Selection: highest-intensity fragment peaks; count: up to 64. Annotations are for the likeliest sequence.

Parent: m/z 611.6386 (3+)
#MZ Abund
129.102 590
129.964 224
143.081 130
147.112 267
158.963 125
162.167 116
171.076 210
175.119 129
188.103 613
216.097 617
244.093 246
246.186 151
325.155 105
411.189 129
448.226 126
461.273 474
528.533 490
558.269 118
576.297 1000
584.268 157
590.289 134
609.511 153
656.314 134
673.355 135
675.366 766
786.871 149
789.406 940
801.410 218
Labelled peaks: 147.112 is y1 +K; 246.186 is y2 +V; 461.273 is y4 +SQ; 576.297 is y5 +D; 675.366 is y6 +V; 789.406 is y7 +N; 216.097 is b2 +NT; 673.355 is b6; 801.410 is b7 +Q; 129.102 is y1-H2O; 656.314 is b6-NH3; 188.103 is a2; 244.093 is internal NE
Sequences that fit:
1. NTEKVTQNENVDSQVK, probability 0.99
Calculated monoisotopic mass: 1831.8912 Da
Precursor error: +1.5 ppm
Intensity explained: 71%
Cleavages seen: 9 of 15
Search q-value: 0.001

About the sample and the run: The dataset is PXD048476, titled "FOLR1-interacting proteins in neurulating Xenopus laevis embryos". The sample derives from Xenopus laevis. Enzyme: trypsin. Spectra from Q Exactive.